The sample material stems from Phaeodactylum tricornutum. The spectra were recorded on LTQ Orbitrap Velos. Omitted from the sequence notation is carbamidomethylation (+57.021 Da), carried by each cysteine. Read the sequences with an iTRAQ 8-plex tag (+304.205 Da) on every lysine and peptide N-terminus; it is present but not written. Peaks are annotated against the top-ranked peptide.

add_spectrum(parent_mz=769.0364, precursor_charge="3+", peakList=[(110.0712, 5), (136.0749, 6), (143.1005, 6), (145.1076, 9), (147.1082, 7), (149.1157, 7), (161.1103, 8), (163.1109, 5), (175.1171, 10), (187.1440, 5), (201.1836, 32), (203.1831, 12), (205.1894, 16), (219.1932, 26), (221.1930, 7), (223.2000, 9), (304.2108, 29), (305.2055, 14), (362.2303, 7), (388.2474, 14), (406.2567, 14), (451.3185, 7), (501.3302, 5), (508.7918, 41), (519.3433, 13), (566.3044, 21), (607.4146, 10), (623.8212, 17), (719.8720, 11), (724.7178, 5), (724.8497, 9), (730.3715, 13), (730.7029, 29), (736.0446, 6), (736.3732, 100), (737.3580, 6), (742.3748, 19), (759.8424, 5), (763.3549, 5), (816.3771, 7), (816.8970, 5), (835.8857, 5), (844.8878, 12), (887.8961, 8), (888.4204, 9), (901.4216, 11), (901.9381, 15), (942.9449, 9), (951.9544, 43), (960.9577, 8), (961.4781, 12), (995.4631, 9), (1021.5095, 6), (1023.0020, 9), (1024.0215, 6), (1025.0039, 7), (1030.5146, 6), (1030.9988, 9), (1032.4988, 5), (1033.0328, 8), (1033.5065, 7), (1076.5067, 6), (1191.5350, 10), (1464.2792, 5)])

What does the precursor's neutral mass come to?
2304.087 Da, from (m/z − 1.00728) × 3.

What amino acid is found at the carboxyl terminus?
K, lysine.

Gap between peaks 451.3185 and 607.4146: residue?
A difference of 156.0961 is observed; it matches arginine (R), residue mass 156.1011.

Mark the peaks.
304.21 y2^2, 305.21 tag ion, 406.26 b1, 451.32 y1, 501.33 b2-H2O, 508.79 y5^2, 519.34 b2, 566.30 y6^2, 607.41 y2, 623.82 y7^2, 724.85 y9^2, 736.37 precursor-H3PO4^3, 763.35 precursor-NH3^3, 816.38 y11-H3PO4^2, 844.89 y12-H3PO4^2, 901.42 y13-H3PO4^2, 901.94 y13-H3PO4^2 isotope, 961.48 b7-H3PO4, 1076.51 b8-H3PO4, 1191.54 b9-H3PO4

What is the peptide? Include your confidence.
  TLGNS[+79.9663]SDDDFFDRK | strong
  TLGNSS[+79.9663]DDDFFDRK | very weak